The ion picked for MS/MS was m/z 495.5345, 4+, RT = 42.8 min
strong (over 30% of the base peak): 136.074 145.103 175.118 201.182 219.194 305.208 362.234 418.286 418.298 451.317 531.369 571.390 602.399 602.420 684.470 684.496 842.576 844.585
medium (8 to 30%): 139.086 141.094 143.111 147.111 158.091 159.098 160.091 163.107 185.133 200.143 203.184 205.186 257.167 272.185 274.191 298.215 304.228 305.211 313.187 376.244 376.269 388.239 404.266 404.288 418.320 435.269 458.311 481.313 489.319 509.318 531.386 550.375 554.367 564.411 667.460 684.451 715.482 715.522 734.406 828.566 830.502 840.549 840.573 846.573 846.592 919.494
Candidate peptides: {"(itraq8)-VLGTDELYGYLK(itraq8)": "90%"}
Formula: C78[13C]14H147N19[15N]2O26 | Calculated monoisotopic mass: 1978.1237 Da | Precursor error: -7.4 ppm | Matched intensity: 14% | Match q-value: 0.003 | From protein: Casein kinase II subunit alpha (CSNK2A2, A0ABI7W116) | Organism: Felis catus | Precursor neutral mass: 1978.109 Da | Stretches of unproven order: L2-E6, L7-Y10
Fragment assignments:
451.317,y(1) +K(itraq8)
564.411,y(2) +L
404.288,b(1) +(itraq8)-V
919.494,b(6)
274.191,y(2)-NH3++
136.074,immonium Y
305.211,cleaved tag

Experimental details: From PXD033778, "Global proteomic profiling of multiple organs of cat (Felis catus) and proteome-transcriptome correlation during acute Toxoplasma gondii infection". The sample analysed here came from Felis catus. Sample details: time: 7 days post-infection. Protease for the digest: trypsin. Measurements were performed with TripleTOF 5600 as the instrument.